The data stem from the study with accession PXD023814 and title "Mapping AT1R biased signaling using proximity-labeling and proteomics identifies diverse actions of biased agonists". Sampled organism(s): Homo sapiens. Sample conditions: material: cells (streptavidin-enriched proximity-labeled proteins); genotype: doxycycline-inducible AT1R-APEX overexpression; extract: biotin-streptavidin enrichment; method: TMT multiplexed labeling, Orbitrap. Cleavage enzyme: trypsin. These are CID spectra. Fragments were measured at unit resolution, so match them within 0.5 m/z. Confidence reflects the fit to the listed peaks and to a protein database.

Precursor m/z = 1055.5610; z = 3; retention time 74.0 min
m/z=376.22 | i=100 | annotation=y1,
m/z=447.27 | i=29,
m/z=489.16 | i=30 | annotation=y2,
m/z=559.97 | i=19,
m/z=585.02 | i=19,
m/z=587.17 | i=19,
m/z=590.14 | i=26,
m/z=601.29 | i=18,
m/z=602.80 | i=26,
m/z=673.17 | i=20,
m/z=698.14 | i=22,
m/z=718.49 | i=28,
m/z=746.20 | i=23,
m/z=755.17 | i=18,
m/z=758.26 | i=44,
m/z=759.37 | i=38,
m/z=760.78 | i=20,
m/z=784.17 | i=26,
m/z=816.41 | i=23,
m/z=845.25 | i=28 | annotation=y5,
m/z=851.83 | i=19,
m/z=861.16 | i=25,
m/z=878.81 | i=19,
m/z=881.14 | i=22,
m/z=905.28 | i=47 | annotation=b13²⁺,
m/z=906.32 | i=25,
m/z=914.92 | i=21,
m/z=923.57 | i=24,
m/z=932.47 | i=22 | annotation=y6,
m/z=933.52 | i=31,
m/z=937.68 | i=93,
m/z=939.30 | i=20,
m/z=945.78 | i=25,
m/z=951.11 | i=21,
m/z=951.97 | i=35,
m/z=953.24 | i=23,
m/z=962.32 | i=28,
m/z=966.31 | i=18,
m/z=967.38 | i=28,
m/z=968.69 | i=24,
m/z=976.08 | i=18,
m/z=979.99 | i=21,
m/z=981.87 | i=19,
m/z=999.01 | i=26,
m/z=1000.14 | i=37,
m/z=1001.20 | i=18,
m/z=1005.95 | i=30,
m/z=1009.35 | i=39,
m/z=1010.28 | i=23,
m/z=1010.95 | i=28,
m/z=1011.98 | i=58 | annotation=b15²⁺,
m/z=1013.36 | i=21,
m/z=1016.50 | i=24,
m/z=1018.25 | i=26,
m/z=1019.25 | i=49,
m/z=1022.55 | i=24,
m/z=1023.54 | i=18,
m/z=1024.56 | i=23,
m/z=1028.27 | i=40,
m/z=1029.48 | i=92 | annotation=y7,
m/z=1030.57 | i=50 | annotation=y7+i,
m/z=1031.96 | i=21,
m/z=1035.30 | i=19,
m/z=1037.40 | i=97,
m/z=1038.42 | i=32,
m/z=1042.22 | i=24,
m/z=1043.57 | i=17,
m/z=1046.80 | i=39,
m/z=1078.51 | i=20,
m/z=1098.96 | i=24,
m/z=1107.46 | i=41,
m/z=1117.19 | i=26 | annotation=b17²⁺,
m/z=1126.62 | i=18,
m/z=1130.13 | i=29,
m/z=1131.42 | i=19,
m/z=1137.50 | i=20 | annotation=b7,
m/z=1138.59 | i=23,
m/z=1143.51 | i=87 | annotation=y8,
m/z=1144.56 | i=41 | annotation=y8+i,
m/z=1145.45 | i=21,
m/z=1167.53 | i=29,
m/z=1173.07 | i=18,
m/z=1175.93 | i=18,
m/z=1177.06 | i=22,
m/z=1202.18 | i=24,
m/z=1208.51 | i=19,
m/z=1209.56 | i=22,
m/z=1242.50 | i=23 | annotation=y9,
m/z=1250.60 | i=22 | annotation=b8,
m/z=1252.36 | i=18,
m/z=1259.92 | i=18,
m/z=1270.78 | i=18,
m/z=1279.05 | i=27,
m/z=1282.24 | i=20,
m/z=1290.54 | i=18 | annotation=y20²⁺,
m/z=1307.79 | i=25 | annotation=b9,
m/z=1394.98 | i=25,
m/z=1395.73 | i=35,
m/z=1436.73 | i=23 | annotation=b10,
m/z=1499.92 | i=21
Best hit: [+229.1629]-LLEIYEM[+15.9949]LGEEEDIVNPSNELIK[+229.1629]
Probability: 99%
Chemical formula: C135[13C]8H232N28[15N]2O47S | Precursor error: -0.1 ppm | Bond coverage: 13 of 22 | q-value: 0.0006 | Source protein: FYVE, RhoGEF and PH domain-containing protein 4 (FGD4, Q96M96) | Location: 403-425 | Species: Homo sapiens | Precursor neutral mass: 3163.661 Da